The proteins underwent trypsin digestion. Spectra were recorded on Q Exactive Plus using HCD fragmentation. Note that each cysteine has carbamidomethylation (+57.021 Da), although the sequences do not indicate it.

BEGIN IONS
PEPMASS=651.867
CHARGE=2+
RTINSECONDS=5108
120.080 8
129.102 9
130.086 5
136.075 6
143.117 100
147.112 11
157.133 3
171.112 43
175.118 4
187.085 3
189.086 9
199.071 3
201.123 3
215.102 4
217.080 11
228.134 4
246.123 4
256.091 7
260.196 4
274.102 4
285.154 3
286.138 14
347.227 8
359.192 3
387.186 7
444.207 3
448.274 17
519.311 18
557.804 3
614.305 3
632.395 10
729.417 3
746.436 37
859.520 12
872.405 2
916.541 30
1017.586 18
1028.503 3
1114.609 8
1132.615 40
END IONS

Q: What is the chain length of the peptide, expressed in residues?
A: Residues: 13.

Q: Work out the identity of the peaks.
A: 147.112 is y1 +K, 260.196 is y2 +L, 347.227 is y3 +S, 448.274 is y4 +T, 519.311 is y5 +A, 632.395 is y6 +L, 746.436 is y7 +N, 859.520 is y8 +I, 916.541 is y9 +G, 1017.586 is y10 +T, 1132.615 is y11 +D, 171.112 is b2 +AV, 286.138 is b3 +D, 387.186 is b4 +T, 444.207 is b5 +G, 129.102 is y1-H2O, 130.086 is y1-NH3, 729.417 is y7-NH3, 1114.609 is y11-H2O, 557.804 is y11-H2O^2+, 143.117 is a2, 359.192 is a4, 189.086 is int(TS), 199.071 is int(DT-H2O), 201.123 is int(SL), 215.102 is int(VD), 217.080 is int(DT), 228.134 is int(IN), 256.091 is int(DTG-H2O), 274.102 is int(DTG), 285.154 is int(GIN)

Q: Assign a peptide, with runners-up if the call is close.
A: AVDTGINLATSLK (99%)

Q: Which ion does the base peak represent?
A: The signal at m/z 143.117 is annotated a2: the first 2 residues (AV), charge 1+, minus CO.